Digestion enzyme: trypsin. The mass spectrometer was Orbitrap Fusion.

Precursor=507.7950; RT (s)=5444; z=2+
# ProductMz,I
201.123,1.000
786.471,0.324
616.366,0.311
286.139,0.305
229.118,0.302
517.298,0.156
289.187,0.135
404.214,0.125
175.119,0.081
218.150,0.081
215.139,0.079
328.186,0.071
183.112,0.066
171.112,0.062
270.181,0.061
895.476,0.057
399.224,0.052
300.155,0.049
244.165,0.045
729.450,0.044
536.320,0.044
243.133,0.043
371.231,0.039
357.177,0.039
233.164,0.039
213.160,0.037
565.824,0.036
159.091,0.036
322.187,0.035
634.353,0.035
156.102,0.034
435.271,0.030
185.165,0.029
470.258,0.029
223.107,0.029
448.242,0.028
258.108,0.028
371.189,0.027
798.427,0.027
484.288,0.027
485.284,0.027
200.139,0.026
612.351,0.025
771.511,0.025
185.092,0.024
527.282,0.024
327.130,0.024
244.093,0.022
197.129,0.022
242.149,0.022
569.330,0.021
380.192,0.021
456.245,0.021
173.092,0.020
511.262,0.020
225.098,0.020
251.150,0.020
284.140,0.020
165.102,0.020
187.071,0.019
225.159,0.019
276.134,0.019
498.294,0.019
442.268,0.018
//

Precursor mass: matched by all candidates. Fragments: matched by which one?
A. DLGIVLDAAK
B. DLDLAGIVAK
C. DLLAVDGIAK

A (DLGIVLDAAK). Matched b and y ion counts: 11 for A, 4 for B and 3 for C.

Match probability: 0.99
Interpreted peaks:
218.150  y2
289.187  y3
404.214  y4
517.298  y5
616.366  y6
729.450  y7
786.471  y8
229.118  b2
286.139  b3
399.224  b4
498.294  b5
200.139  y2-H2O
201.123  a2
371.231  a4
171.112  internal-LG
185.165  internal-IV-CO
187.071  internal-DA
213.160  internal-IV
258.108  internal-DAA
270.181  internal-GIV
300.155  internal-LDA
328.186  internal-VLD
371.189  internal-LDAA